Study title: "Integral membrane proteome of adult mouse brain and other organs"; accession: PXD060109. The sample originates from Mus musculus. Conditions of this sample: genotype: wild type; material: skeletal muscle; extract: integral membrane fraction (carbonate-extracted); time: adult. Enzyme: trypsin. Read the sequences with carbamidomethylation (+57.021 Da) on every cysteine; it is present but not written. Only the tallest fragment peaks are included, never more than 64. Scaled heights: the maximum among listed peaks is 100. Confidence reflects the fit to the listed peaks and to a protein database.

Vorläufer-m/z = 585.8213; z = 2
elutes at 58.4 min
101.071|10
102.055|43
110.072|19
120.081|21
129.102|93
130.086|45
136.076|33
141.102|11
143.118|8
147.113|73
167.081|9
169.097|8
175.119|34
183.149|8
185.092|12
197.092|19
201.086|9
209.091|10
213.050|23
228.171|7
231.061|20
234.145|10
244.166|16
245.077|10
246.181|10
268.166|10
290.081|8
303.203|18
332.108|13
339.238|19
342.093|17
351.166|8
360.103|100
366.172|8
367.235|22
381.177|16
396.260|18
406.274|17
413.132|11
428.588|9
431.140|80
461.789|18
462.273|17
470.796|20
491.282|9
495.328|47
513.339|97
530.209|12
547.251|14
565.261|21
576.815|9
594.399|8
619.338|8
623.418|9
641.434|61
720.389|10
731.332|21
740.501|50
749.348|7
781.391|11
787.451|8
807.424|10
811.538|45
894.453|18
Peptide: (+27.99)-SDEAVKPLGVK
Match confidence: 0.85
Lower-ranked matches: none in contention
Molecular formula: C51H87N13O18
Calculated monoisotopic mass: 1169.6292 Da
Mass error: -1.0 ppm
Bond coverage: 8 of 10
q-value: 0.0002
Neutral mass: 1169.628 Da
Order taken from the database: S1-D2, P7-L8
Fragment matches: b3 at 360.10, y5 at 513.34, y1-H2O at 129.10, b4 at 431.14, y1 at 147.11, y6 at 641.43, y7 at 740.50, y1-NH3 at 130.09, y8 at 811.54, imm(E) at 102.06, b2-H2O at 213.05, int(PLGV) at 367.24, b2 at 231.06, y9²⁺ at 470.80, int(KPL) at 339.24, y3 at 303.20, int(AVKP) at 396.26, y9-H2O²⁺ at 461.79, y8²⁺ at 406.27, b3-H2O at 342.09, a3 at 332.11, b5 at 530.21, b4-H2O at 413.13, y2 at 246.18, int(PLG) at 268.17, int(DE) at 245.08, parent-H2O²⁺ at 576.82, int(EA) at 201.09, y2-H2O at 228.17